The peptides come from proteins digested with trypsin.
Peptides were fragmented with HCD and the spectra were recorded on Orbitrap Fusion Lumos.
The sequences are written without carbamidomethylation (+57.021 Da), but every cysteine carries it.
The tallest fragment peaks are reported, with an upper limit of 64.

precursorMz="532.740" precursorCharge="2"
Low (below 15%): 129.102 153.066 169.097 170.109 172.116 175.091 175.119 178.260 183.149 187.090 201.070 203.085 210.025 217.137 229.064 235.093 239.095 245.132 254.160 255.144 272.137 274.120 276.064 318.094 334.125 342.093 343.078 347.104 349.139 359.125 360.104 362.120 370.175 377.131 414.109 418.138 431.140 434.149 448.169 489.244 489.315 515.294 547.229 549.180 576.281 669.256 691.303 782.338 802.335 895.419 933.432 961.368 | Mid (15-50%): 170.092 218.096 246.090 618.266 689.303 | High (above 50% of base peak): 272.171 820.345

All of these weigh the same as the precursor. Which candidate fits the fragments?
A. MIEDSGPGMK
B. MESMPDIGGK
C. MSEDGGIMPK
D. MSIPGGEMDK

Option A, MIEDSGPGMK.

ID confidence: 0.99
Assignments: y1-H2O (129.102); a2 (217.137); b2 (245.132); y5 (489.244); y6 (576.281); y7 (691.303); y8-H2O (802.335); y8 (820.345); y9 (933.432)
Another precursor seems to contribute: NMMAACDPR (2+), giving y1 (175.119); b2 (246.090); y2 (272.171); b3 (377.131); b4 (448.169); y4 (547.229); y5 (618.266); y6 (689.303)